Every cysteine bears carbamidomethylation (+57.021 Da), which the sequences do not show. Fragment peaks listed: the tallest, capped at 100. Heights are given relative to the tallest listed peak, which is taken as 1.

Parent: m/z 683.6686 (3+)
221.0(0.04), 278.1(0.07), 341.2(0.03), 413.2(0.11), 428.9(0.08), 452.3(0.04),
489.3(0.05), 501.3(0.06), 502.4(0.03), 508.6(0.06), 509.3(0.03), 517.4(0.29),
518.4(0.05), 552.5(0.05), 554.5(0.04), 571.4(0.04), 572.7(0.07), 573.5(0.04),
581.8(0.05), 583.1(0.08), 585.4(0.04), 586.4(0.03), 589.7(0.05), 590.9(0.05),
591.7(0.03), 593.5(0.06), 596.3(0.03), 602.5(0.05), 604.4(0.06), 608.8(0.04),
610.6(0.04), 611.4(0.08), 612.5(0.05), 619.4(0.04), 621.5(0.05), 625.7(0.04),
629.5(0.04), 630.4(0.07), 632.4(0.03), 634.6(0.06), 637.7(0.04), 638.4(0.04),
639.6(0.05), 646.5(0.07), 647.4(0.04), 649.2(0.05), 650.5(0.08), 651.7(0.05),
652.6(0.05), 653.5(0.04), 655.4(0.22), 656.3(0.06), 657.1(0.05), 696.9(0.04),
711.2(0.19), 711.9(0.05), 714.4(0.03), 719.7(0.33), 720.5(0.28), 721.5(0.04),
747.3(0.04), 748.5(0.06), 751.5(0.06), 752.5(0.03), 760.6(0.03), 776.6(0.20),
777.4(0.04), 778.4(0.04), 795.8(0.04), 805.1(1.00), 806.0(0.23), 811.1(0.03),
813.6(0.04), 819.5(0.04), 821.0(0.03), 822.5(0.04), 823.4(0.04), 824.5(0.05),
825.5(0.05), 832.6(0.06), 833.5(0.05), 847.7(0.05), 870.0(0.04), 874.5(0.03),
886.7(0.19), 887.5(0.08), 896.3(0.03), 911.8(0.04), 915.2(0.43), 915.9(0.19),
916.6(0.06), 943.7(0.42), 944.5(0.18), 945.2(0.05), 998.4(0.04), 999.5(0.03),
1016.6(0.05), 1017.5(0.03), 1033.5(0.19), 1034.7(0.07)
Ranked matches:
1. YGGYGIEFEPNATEVFKK (confidence 99%)
Mods: none; Chemical formula: C96H137N21O29; Calculated mass: 2047.9891 Da; Precursor mass error: -2.5 ppm; Backbone bonds with an ion: 12 of 17; From protein: ATP synthase gamma chain (atpG, Q601Z6); Residues: 192-209
Peak assignments:
mz,ion
278.1,b3+
413.2,a4+
517.4,y9++
611.4,b6+
632.4,y5-H2O+
650.5,y5+
655.4,y11++
711.2,y12-H2O++
719.7,y12++
751.5,y6+
752.5,y6+ isotope
776.6,y13++
805.1,y14++
822.5,y7+
886.7,y15++
887.5,b8+
915.2,y16++
943.7,y17++
1033.5,y9+
1034.7,y9+ isotope

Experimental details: Species in the dataset: Mesomycoplasma hyopneumoniae 232 and Mycoplasma feriruminatoris. Sample details: strain: 232; material: cells; medium: Hayflick medium without glucose with 0.5% sodium pyruvate; time: 48 h growth. For digestion, trypsin was used. Fragmentation by CID; spectra measured on LTQ Orbitrap Velos. Low-resolution MS/MS; allow 0.5 m/z on fragment masses.